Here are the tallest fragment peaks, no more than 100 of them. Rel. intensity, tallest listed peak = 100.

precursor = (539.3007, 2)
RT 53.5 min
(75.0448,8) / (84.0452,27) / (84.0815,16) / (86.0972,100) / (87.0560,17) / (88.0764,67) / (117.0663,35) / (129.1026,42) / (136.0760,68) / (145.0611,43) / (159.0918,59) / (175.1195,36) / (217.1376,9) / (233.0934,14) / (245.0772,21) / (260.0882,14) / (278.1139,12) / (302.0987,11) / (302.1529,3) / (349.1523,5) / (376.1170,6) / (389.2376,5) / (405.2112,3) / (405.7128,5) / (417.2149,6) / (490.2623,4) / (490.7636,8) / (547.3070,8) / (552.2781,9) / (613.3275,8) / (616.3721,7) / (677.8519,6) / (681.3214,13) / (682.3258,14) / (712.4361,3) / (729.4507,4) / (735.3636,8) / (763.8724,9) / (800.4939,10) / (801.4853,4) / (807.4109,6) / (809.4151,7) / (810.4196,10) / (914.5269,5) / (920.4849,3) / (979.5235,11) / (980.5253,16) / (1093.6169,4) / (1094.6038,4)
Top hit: YNAINILEK
Match confidence: high, 99%
Mods: none; Chemical formula: C49H80N12O15; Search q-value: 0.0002; Species: Plasmodium falciparum; Order not fixed by the main ion series: N5-I6, L7-K9
Annotated peaks: 389.2376 y(3)+, 616.3721 y(5)+, 729.4507 y(6)+, 800.4939 y(7)+, 914.5269 y(8)+, 278.1139 b(2)+, 349.1523 b(3)+, 129.1026 y(1)-H2O+, 712.4361 y(6)-NH3+, 84.0452 Imm-E-H2O, 84.0815 Imm-K-NH3, 86.0972 Imm-L/I, 87.0560 Imm-N, 136.0760 Imm-Y

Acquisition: This sample is of Plasmodium falciparum 3D7 origin. Recorded for this sample: strain: 3D7. The proteins were cleaved with trypsin. Recorded with HCD fragmentation (instrument: Q Exactive HF-X).